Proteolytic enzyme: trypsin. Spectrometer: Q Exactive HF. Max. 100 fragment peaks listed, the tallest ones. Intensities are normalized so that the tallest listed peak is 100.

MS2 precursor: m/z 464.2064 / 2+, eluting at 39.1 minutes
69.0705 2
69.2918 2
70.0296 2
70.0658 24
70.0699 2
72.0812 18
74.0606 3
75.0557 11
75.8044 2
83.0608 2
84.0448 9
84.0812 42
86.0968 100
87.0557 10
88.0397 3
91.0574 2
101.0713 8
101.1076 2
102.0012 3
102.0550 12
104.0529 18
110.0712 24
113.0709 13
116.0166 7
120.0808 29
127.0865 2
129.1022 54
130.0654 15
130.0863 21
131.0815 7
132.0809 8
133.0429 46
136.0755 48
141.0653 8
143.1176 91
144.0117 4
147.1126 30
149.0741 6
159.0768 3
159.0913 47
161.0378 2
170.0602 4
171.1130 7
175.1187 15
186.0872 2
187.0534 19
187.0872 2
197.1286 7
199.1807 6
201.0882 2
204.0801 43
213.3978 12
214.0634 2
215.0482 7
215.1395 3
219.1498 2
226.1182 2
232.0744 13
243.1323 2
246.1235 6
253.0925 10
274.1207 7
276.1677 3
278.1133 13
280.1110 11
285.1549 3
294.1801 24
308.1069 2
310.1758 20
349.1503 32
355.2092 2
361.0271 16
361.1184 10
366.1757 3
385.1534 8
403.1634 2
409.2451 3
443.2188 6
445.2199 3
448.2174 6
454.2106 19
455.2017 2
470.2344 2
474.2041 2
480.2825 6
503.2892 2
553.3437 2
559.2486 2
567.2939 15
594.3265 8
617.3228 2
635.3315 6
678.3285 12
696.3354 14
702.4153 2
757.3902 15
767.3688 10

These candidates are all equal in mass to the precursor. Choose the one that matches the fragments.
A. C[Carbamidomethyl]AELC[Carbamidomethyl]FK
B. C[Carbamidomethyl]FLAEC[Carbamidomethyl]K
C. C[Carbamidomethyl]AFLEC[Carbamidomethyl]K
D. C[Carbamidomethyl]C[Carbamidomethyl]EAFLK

Candidate A.

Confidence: 99%
Explained peaks: 84.0448 (immonium E-18), 84.0812 (immonium K-17), 86.0968 (immonium L/I), 101.1076 (immonium K), 102.0550 (immonium E), 120.0808 (immonium F), 129.1022 (y1-18), 130.0863 (y1-17), 133.0429 (a1), 147.1126 (y1), 204.0801 (a2), 214.0634 (b2-18), 232.0744 (b2), 276.1677 (y2-18), 294.1801 (y2), 361.1184 (b3), 385.1534 (internal ELC[Carbamidomethyl]-18), 403.1634 (internal ELC[Carbamidomethyl]), 454.2106 (y3), 455.2017 (p-18^2), 474.2041 (b4), 567.2939 (y4), 678.3285 (y5-18), 696.3354 (y5), 767.3688 (y6)